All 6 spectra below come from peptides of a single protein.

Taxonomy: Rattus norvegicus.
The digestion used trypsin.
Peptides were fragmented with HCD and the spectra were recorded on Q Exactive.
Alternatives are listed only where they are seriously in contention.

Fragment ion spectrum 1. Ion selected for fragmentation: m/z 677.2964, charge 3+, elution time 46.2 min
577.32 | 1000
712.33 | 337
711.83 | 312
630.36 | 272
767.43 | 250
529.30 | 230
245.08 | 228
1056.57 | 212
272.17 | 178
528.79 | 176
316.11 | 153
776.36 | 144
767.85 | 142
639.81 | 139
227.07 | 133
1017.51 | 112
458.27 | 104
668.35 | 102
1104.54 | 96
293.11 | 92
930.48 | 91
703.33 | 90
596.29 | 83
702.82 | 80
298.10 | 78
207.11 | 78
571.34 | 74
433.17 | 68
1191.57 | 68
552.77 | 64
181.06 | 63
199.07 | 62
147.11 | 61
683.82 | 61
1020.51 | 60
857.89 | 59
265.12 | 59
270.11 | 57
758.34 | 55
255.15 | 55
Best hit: EDAYEGSSSSSYHTASVPR
P(correct): 0.99
Annotated peaks:
ion	m/z
y14++ M+1	712.33
y14++	711.83
y6	630.36
y5	529.30
b2	245.08
y2	272.17
b3	316.11
y15++	776.36
y15-NH3++	767.85
y12++	639.81
b2-H2O	227.07
y9	1017.51
y4	458.27
y10	1104.54
int. YE	293.11
y8	930.48
y14-NH3++	703.33
y11++	596.29
y14-H2O++	702.82
b3-H2O	298.10
y11	1191.57
y10++	552.77
y16++	857.89
int. YE-CO	265.12
y2-NH3	255.15

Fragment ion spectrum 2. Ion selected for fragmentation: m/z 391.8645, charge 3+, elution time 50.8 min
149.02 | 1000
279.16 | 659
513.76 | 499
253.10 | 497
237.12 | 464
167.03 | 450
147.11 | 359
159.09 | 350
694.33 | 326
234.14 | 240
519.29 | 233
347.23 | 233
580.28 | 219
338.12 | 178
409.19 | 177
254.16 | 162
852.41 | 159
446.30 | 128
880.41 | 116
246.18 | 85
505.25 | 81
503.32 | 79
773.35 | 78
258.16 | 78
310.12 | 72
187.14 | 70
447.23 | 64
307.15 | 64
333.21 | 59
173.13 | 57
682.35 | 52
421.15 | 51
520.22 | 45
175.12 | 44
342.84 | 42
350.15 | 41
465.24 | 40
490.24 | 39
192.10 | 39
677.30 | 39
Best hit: FPRPNDNWK
P(correct): 0.98
Annotated peaks:
ion	m/z
y8++	513.76
y1	147.11
immonium W	159.09
y8-NH3++	505.25
y6	773.35
y3	447.23
y8+++	342.84
y7++	465.24

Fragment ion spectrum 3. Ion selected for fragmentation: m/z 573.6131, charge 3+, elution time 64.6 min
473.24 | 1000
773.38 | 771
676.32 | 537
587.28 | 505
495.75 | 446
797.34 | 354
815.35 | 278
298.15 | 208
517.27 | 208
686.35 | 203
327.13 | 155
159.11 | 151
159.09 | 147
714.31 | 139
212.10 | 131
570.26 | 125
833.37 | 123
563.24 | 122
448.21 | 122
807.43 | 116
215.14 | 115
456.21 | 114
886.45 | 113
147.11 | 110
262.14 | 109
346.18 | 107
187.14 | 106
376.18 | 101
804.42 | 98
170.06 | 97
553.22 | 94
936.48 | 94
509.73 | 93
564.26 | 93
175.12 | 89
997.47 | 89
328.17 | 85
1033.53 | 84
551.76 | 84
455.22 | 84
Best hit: EDDKPFTISVNPNDK
P(correct): 0.99
Annotated peaks:
ion	m/z
y4	473.24
y7	773.38
y5	587.28
b7-H2O	815.35
y6	686.35
int. PND	327.13
b6-H2O	714.31
int. NP	212.10
y5-NH3	570.26
b7	833.37
int. TI	215.14
y4-NH3	456.21
y1	147.11
y2	262.14
int. PFT	346.18
int. TI-CO	187.14
y3	376.18
int. PFT-H2O	328.17
y4-H2O	455.22

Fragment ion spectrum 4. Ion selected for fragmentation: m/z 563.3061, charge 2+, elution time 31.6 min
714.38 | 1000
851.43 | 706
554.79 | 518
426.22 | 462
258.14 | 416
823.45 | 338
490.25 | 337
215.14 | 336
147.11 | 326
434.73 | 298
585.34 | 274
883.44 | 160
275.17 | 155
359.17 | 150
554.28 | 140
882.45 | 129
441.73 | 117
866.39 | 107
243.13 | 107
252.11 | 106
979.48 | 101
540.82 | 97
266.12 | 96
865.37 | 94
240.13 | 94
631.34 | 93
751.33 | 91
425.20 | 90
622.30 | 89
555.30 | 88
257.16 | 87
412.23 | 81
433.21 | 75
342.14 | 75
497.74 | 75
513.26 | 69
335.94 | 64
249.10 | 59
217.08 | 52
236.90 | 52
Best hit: RSDLIEHQK
P(correct): 0.99
Annotated peaks:
ion	m/z
b6	714.38
b7	851.43
parent-NH3++	554.79
b7++	426.22
y2-NH3	258.14
b8++	490.25
int. IE-CO	215.14
y1	147.11
b5	585.34
y2	275.17
b3	359.17
int. IE	243.13
int. HQ	266.12
y2-H2O	257.16
y3	412.23
b3-NH3	342.14

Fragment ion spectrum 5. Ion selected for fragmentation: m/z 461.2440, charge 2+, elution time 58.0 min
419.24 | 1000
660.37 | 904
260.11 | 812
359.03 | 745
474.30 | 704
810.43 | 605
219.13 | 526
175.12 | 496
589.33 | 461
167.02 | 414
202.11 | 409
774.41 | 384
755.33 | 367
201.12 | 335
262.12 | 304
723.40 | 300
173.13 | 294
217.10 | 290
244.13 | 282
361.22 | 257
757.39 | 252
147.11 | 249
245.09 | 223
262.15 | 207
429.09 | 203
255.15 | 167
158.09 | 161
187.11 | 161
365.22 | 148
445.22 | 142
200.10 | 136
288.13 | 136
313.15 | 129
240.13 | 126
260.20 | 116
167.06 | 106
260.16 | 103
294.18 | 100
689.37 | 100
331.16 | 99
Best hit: FNADLVSR
P(correct): 0.99
Annotated peaks:
ion	m/z
y6	660.37
y4	474.30
y1	175.12
y5	589.33
y7	774.41
b2	262.12
y3	361.22
y7-NH3	757.39
b2-NH3	245.09
y2	262.15
y1-NH3	158.09

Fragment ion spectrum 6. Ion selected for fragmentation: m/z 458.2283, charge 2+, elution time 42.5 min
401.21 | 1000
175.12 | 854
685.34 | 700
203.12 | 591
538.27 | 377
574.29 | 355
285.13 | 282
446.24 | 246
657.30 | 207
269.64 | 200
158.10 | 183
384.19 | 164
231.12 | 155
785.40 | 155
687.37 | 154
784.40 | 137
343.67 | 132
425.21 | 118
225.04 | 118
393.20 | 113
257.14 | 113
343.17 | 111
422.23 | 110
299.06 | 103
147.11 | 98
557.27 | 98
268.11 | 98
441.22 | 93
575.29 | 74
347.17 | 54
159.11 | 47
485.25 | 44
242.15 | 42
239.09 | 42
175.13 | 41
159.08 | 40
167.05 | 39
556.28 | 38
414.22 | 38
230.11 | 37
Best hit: MVFHPER
P(correct): 0.98
Annotated peaks:
ion	m/z
y3	401.21
y1	175.12
y5	685.34
a2	203.12
y4	538.27
int. FH	285.13
y4++	269.64
y3-NH3	384.19
b2	231.12
y6	784.40
int. FH-CO	257.14
y5++	343.17

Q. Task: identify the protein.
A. Paternally-expressed gene 3 protein (Peg3, A0A8I5Y6D0).